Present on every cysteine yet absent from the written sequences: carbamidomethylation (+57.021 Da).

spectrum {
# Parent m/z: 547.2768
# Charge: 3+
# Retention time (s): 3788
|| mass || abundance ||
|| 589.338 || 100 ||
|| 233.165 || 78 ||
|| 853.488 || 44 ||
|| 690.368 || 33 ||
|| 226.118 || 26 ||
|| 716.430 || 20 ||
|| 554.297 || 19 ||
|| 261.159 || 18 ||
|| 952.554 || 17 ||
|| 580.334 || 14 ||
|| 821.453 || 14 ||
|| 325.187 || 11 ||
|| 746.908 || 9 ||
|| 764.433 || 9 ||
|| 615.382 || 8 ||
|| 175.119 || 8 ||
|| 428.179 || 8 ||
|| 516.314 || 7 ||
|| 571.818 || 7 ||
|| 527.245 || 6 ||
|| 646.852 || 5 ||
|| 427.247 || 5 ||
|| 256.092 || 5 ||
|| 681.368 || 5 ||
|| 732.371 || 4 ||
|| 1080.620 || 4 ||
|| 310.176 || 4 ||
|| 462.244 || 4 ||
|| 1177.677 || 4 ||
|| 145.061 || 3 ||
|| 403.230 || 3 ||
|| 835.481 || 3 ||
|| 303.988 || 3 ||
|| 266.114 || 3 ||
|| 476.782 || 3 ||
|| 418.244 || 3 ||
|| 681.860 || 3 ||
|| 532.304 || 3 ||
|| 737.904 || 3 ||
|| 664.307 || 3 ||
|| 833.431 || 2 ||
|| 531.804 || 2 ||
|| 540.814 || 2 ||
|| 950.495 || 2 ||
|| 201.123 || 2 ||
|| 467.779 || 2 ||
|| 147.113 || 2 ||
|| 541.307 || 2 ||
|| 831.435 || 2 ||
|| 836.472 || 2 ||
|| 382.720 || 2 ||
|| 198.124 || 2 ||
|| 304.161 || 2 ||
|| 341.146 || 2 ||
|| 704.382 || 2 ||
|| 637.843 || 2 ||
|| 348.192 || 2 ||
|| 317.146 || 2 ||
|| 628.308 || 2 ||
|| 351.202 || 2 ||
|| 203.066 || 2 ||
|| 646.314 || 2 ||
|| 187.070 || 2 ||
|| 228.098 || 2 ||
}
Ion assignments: y1 +K (147.113); y2 +Y (310.176); y6 (732.371); y7 +V (831.435); b6 (646.314); b6-H2O (628.308)
Candidates:
* M(ox)TVVQAYVGDIHYK - good, 90%
Elemental formula: C74H114N18O22S
Calculated mass: 1638.8076 Da
Mass error: +0.6 ppm
Matched intensity: 3%
Source protein: Calcium-transporting ATPase (ATP2B2, A0AAA9TEJ1)
Residues: 509-522
Organism: Bos taurus
Precursor neutral mass: 1638.809 Da
Stretches of unproven order: M1-A6, G9-H12
Likely also present: FLSDPQVHTVLVER (3+, m/z 547.30): y1 (175.119); b2 (261.159); y2 (304.161); b3 (348.192); y3 (403.230); y4 (516.314); y5 (615.382); y6 (716.430); y7 (853.488); y8 (952.554); y9 (1080.620)

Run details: The analysed material came from Bos taurus. Conditions of this sample: material: hypothalamic arcuate nucleus. Protease: trypsin. How were the spectra acquired? On Q Exactive HF, using HCD.